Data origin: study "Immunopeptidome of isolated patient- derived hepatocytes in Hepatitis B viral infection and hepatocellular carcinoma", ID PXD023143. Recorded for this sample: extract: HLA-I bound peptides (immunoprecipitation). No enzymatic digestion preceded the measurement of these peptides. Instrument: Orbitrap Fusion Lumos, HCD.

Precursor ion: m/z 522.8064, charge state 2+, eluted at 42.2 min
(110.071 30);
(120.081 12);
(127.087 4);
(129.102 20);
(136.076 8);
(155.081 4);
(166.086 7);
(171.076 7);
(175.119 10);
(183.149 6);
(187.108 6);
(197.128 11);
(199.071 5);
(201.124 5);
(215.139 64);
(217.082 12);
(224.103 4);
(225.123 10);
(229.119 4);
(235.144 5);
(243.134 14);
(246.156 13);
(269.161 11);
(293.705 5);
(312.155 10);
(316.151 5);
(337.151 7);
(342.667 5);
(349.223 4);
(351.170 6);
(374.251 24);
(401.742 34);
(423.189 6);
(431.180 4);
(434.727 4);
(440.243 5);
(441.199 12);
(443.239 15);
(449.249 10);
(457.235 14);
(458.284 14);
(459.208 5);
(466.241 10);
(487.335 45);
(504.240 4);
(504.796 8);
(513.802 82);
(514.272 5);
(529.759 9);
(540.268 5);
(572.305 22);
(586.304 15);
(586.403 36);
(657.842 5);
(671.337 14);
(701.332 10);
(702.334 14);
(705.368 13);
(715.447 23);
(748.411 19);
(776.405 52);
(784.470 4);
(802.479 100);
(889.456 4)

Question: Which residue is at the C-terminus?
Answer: The residue is arginine (R).

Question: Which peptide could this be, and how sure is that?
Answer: ELSEVLKAR (confidence 99%)

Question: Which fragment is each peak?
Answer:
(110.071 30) unknown;
(120.081 12) unknown;
(127.087 4) unknown;
(129.102 20) unknown;
(136.076 8) unknown;
(155.081 4) unknown;
(166.086 7) unknown;
(171.076 7) unknown;
(175.119 10) y1;
(183.149 6) unknown;
(187.108 6) unknown;
(197.128 11) unknown;
(199.071 5) SE-H2O internal;
(201.124 5) LS internal;
(215.139 64) a2;
(217.082 12) SE internal;
(224.103 4) unknown;
(225.123 10) b2-H2O;
(229.119 4) EV internal;
(235.144 5) unknown;
(243.134 14) b2;
(246.156 13) y2;
(269.161 11) unknown;
(293.705 5) y5^2;
(312.155 10) b3-H2O;
(316.151 5) SEV internal;
(337.151 7) unknown;
(342.667 5) unknown;
(349.223 4) y6-H2O^2;
(351.170 6) unknown;
(374.251 24) y3;
(401.742 34) y7^2;
(423.189 6) unknown;
(431.180 4) unknown;
(434.727 4) unknown;
(440.243 5) unknown;
(441.199 12) b4-H2O;
(443.239 15) unknown;
(449.249 10) unknown;
(457.235 14) unknown;
(458.284 14) y8^2;
(459.208 5) b4;
(466.241 10) unknown;
(487.335 45) y4;
(504.240 4) unknown;
(504.796 8) unknown;
(513.802 82) parent-H2O^2;
(514.272 5) unknown;
(529.759 9) unknown;
(540.268 5) b5-H2O;
(572.305 22) unknown;
(586.304 15) unknown;
(586.403 36) y5;
(657.842 5) unknown;
(671.337 14) unknown;
(701.332 10) unknown;
(702.334 14) unknown;
(705.368 13) unknown;
(715.447 23) y6;
(748.411 19) unknown;
(776.405 52) unknown;
(784.470 4) y7-H2O;
(802.479 100) y7;
(889.456 4) unknown

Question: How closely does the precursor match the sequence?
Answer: Referenced to the computed m/z of 522.8060, the error is +0.7 ppm.

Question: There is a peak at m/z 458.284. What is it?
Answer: At m/z 458.284: y8^2, corresponding to the last 8 residues (LSEVLKAR), charge 2+.